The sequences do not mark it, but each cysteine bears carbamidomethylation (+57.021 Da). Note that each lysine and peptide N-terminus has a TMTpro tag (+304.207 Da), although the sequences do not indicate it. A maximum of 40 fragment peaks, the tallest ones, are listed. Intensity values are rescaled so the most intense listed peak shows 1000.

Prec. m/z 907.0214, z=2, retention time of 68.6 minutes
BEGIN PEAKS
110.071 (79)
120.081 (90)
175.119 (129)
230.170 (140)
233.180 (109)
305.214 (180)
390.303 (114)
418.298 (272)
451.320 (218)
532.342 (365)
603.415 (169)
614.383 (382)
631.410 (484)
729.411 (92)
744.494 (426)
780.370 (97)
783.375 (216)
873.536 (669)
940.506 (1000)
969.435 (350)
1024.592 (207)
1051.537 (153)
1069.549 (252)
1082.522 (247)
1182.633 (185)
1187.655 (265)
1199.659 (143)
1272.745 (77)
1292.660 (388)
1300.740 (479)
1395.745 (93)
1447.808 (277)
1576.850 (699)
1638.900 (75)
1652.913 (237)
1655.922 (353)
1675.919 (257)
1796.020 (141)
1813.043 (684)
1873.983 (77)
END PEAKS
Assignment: LNVIEPNDYK [0.99]
Chemical formula: C70[13C]14H135N15[15N]4O24
Calculated mass: 1812.0278 Da
Share of listed intensity explained: 54%
Bonds covered: 8 of 9
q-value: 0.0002
Precursor neutral mass: 1812.028 Da
Explained peaks:
940.51	y5
1813.04	prec
873.54	b5
631.41	b3
744.49	b4
614.38	y2
532.34	b2
418.30	b1
1069.55	y6
451.32	y1
1182.63	y7
305.21	cleaved tag
603.42	a3
1051.54	y6-H2O
1199.66	b8
390.30	a1
1395.75	y9
729.41	y3
Probable co-eluting peptide: DGKDYIFEVM[+15.9949]DCSM[+15.9949]PLIGEHQVEDR (4+, m/z 906.69): y1 175.12, y6 783.38, y8 969.44, b4 1024.59, y9 1082.52, b5 1187.66, y11 1292.66, b6 1300.74, b7 1447.81, b8 1576.85, b9 1675.92

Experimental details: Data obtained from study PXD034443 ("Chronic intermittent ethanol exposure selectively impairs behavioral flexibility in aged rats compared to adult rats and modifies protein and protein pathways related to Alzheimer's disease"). This sample is of Rattus norvegicus origin. Sample details: material: hippocampus; time: aged (70 weeks old at start); tmt mix: ethanol gavage and water gavage rats; fraction: 17. Cleavage enzyme: trypsin. Acquisition instrument: Q Exactive HF.